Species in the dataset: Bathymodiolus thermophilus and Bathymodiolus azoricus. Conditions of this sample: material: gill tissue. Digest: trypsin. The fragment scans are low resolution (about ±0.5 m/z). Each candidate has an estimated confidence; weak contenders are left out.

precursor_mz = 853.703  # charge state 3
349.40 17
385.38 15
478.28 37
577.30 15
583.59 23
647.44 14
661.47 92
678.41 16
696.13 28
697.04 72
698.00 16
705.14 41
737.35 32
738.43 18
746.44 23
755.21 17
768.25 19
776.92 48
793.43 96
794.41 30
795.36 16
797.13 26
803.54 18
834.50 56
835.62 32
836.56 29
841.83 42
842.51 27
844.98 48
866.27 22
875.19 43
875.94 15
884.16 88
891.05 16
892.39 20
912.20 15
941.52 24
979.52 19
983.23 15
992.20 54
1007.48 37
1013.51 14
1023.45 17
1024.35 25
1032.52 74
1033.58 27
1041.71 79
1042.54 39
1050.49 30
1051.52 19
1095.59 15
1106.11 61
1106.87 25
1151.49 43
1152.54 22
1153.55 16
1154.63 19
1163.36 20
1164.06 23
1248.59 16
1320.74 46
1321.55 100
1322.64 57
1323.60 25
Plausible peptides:
* DAHDQAVELADQDGSDVDTVEDSK	firm
PTMs: none | Elemental formula: C102H159N29O48 | Monoisotopic mass: 2558.0892 Da | Explained intensity: 52% | Bond coverage: 14 of 23 | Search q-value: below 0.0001 | Neutral mass: 2558.087 Da | Order not fixed by the main ion series: D1-V7, D11-Q12, G14-S15, S23-K24
Identified fragments:
ion	m/z
y4+	478.28
y5+	577.30
y6+	678.41
y7+	793.43
y8+	892.39
y9+	1007.48
y11+	1151.49
y14++	755.21
y17++	912.20
b7+	737.35
b8+	866.27
b9+	979.52
b10+	1050.49
b12++	647.44
b13++	705.14
b15++	776.92
b16++	834.50
b17++	884.16
b18++	941.52
b19++	992.20
b20++	1041.71
b21++	1106.11
b22++	1163.36
y12-H2O+	1248.59
y14-H2O++	746.44
b22-H2O++	1154.63
b10-H2O+ or b20-H2O++	1032.52
b7+ iso1	738.43
y7+ iso1	794.41
b10+ iso1	1051.52
y11+ iso1	1152.54